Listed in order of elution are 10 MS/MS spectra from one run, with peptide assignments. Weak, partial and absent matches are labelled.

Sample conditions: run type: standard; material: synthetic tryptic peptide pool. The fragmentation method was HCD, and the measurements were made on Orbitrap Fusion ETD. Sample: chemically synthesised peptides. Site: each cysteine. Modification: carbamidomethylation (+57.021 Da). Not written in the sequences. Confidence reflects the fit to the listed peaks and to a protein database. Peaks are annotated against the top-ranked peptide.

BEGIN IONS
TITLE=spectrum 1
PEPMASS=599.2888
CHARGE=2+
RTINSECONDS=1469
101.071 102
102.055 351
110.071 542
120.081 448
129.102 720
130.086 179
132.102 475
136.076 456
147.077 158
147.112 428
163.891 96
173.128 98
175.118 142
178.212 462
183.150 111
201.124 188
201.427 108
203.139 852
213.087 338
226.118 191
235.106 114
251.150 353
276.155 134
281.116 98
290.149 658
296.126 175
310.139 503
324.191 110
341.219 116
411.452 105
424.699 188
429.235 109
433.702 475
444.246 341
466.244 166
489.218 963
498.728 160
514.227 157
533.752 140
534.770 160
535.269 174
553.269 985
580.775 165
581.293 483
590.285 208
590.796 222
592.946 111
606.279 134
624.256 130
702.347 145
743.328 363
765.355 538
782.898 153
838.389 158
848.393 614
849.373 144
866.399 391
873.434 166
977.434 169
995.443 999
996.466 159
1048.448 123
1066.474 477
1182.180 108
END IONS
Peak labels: -
Assignment: not identified

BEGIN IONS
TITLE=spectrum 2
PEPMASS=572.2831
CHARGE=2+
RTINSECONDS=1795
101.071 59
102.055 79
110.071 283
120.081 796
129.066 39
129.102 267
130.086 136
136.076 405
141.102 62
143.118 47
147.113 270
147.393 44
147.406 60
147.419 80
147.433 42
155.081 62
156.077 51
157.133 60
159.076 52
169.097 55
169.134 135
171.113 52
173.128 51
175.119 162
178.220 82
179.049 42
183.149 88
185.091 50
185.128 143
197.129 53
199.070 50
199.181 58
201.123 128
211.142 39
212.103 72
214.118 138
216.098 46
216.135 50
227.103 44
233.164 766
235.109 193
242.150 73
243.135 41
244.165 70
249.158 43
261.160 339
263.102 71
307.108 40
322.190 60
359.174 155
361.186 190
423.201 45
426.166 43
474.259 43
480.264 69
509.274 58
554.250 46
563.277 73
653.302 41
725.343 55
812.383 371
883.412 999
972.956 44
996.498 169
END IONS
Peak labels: -
Assignment: no confident match

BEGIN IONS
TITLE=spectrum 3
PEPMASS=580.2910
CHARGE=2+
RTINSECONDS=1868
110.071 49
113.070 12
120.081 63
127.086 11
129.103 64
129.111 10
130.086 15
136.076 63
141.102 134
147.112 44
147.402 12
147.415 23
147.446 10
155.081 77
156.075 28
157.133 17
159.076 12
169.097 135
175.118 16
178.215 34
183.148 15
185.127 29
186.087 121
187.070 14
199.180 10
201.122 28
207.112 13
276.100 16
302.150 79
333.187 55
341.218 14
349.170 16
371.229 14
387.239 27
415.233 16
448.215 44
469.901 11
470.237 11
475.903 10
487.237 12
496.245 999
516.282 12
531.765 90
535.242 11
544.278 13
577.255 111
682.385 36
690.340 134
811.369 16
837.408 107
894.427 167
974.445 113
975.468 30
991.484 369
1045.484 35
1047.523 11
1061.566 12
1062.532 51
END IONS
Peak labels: -
Assignment: unknown

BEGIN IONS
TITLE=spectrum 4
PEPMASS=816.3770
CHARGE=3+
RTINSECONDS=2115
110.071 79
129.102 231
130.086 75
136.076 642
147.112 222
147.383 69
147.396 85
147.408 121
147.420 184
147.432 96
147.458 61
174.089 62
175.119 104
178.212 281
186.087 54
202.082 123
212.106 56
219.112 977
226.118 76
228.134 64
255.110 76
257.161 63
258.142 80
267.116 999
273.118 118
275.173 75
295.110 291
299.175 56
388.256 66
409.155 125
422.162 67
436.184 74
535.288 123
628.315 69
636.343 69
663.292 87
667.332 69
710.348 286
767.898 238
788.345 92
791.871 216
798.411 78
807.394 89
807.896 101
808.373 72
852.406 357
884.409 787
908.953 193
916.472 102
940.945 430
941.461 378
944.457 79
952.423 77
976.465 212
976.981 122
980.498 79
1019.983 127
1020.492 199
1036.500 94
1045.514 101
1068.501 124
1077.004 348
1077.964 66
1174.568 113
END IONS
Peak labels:
110.07 Imm-H
129.10 y1-H2O
130.09 y1-NH3
136.08 Imm-Y
147.11 y1
174.09 NS-CO internal
186.09 GQ internal
202.08 NS internal
255.11 NSA-H2O internal
257.16 y2-H2O
258.14 y2-NH3
267.12 a2
273.12 NSA internal
275.17 y2
295.11 b2
299.18 LGQ internal
388.26 y3
409.16 b3
436.18 GQYS internal
535.29 y4
636.34 y5
663.29 b6-NH3
710.35 y13^2
791.87 y14^2
852.41 y16-CH4SO^2
884.41 y16^2
908.95 y17-CH4SO^2
940.95 y17^2
941.46 y17^2 13C
976.47 y18^2
976.98 y18^2 13C
980.50 y8
1019.98 y19^2
1020.49 y19^2 13C
1068.50 y20-NH3^2
1077.00 y20^2
1077.96 b20-H2O^2
1174.57 y10
Assignment: YMNSALGQYSSAGHCALTM[Oxidation]LQK (confidence 0.99)
Precursor mass error: +0.5 ppm
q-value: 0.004

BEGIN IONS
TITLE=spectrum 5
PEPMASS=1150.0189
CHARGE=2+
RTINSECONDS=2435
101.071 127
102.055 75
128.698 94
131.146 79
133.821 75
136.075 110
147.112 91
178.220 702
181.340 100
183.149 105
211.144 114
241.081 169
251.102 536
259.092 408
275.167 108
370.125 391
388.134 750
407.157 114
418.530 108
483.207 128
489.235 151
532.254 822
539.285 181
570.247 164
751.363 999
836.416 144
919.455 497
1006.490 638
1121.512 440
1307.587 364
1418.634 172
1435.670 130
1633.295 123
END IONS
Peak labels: -
Assignment: unknown

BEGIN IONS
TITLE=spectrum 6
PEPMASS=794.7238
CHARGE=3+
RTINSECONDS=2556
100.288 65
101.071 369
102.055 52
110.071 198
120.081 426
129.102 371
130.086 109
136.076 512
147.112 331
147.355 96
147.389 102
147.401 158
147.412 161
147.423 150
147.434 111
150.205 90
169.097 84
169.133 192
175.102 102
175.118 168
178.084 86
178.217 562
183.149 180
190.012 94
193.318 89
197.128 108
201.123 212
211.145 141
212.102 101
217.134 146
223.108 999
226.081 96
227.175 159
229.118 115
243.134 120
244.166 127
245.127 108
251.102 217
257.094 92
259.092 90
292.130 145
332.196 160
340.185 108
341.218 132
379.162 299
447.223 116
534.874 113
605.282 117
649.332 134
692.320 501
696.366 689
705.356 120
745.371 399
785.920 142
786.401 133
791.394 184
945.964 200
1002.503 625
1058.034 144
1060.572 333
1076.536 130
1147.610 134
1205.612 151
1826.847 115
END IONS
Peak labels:
101.07 Imm-Q
110.07 Imm-H
120.08 Imm-F
129.10 y1-H2O
130.09 y1-NH3
136.08 Imm-Y
147.11 y1
201.12 LS internal
223.11 a2
229.12 LD internal
251.10 b2
292.13 YQ internal
332.20 y3
379.16 b3
447.22 y4
605.28 y6
692.32 y7
745.37 y14^2
791.39 y8
945.96 y18^2
1002.50 y19^2
1058.03 y20-NH3^2
1205.61 y12
Assignment: SYQLSSNLHFSLDVVSGTDGQK (confidence 0.99)
Precursor mass error: -0.1 ppm
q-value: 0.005

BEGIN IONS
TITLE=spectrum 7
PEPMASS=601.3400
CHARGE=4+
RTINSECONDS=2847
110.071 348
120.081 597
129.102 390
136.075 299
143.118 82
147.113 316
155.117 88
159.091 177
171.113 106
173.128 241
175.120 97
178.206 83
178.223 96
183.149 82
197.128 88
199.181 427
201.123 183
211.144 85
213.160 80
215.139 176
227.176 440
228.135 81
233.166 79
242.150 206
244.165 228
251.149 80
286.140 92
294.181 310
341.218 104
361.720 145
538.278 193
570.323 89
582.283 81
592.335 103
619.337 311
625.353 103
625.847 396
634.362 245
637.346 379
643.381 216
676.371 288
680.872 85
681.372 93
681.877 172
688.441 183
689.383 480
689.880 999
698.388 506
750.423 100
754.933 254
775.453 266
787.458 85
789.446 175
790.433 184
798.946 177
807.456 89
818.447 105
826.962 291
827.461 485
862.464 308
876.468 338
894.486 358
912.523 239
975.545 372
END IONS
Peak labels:
110.07 Imm-H
120.08 Imm-F
129.10 y1-H2O
143.12 LG-CO internal
147.11 y1
159.09 Imm-W
171.11 LG internal
173.13 TV-CO internal
199.18 LL-CO internal
201.12 TV internal
213.16 VL internal
227.18 LL internal
228.14 NI internal
242.15 IQ internal
251.15 LH internal
294.18 y2
538.28 b4
570.32 y10^2
619.34 b5-H2O
625.35 y11-H2O^2
625.85 y11-NH3^2
634.36 y11^2
637.35 b5
688.44 y6
689.88 y12-NH3^2
698.39 y12^2
750.42 b6
754.93 y13^2
789.45 b7-H2O
807.46 b7
818.45 y15-NH3^2
826.96 y15^2
827.46 y15^2 13C
876.47 b8-H2O
894.49 b8
912.52 y8
Assignment: WLHTVLGSIQQNIHSPALLFK (confidence 0.99)
Precursor mass error: +1.6 ppm
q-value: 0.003

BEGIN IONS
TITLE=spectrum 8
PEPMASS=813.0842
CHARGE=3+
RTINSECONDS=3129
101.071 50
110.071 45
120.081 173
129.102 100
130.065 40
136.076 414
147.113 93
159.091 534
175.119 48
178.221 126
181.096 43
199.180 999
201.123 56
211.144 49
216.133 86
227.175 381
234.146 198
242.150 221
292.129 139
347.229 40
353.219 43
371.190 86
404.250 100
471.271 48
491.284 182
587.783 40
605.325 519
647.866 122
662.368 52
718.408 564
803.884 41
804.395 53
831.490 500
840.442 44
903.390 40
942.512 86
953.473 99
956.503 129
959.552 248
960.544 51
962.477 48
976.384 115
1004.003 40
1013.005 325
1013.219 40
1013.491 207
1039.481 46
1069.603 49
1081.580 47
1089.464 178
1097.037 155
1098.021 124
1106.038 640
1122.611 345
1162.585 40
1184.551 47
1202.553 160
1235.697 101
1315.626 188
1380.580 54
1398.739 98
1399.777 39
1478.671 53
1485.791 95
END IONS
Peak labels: -
Assignment: no peptide assigned

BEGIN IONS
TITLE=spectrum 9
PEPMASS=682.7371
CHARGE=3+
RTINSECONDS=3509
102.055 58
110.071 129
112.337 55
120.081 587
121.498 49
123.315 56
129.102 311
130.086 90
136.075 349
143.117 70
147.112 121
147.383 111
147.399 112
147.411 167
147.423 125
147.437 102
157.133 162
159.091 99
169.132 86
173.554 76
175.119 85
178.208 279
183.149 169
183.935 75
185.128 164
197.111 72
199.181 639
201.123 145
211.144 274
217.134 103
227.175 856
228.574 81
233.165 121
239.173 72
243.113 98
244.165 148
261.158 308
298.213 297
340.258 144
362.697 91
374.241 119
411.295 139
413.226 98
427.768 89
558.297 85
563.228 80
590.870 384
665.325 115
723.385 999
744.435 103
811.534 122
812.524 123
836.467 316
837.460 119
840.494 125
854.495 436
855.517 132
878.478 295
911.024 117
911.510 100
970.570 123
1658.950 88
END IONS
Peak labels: -
Assignment: unidentified

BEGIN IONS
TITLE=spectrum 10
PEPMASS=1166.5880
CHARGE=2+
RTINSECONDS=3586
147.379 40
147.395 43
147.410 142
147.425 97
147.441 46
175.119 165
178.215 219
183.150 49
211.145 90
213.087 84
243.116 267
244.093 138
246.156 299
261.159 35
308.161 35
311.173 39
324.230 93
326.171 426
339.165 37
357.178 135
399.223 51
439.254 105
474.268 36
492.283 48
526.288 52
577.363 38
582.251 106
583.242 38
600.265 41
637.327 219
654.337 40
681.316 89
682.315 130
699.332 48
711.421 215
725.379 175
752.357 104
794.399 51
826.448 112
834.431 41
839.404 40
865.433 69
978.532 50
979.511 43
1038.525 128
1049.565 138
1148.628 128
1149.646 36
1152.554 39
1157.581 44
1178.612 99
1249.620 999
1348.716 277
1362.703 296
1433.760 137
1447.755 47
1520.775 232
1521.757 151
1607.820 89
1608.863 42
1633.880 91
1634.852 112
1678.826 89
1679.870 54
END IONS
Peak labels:
175.12 y1
183.15 LP-CO internal
211.15 LP internal
213.09 PD internal
244.09 b2
261.16 FL internal
339.17 b3-H2O
357.18 b3
582.25 b5-H2O
583.24 b5-NH3
600.27 b5
681.32 b6-H2O
699.33 b6
711.42 y5
794.40 b7-H2O
826.45 y6
979.51 y17-H2O^2
1038.53 y8
1157.58 precursor-H2O^2
1249.62 y10
1362.70 y11
1433.76 y12
1520.78 y13
1521.76 y13 13C
1633.88 y14
Assignment: ENIQDVLSALPNPDDYFLLR (confidence 0.90)
Precursor mass error: -5.7 ppm
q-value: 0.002